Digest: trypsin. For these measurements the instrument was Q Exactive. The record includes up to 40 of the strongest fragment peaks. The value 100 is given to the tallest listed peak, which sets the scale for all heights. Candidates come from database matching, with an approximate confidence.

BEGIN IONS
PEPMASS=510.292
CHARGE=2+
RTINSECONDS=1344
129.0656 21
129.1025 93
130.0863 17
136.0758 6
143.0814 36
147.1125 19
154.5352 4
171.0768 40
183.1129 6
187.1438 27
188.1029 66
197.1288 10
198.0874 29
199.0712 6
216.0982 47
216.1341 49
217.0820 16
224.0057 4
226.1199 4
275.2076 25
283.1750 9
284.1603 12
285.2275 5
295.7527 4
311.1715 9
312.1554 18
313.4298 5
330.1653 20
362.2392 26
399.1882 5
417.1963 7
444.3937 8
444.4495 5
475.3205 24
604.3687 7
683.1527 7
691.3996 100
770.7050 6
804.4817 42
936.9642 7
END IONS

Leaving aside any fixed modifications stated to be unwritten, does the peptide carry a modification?
No modification to report.

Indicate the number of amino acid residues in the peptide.
The peptide has 9 residues.

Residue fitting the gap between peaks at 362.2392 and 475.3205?
gap=113.0813; residue=leucine or isoleucine (L/I); residue mass=113.0841

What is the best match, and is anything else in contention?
{"NTISELSKK": 0.99}

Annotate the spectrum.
{"129.1025": "y1-H2O", "130.0863": "y1-NH3", "147.1125": "y1", "188.1029": "a2", "198.0874": "b2-H2O", "199.0712": "b2-NH3", "216.0982": "b2", "216.1341": "internal-SK", "217.0820": "internal-SE", "275.2076": "y2", "311.1715": "b3-H2O", "312.1554": "b3-NH3", "330.1653": "internal-ISE", "362.2392": "y3", "399.1882": "b4-NH3", "417.1963": "internal-SELS", "475.3205": "y4", "604.3687": "y5", "691.3996": "y6", "804.4817": "y7"}

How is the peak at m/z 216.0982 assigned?
The peak at m/z 216.0982 is the ion b2, which here means the first 2 residues (NT), charge 1+.

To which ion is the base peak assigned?
Peak m/z 691.3996 -> y6: the last 6 residues (SELSKK), charge 1+.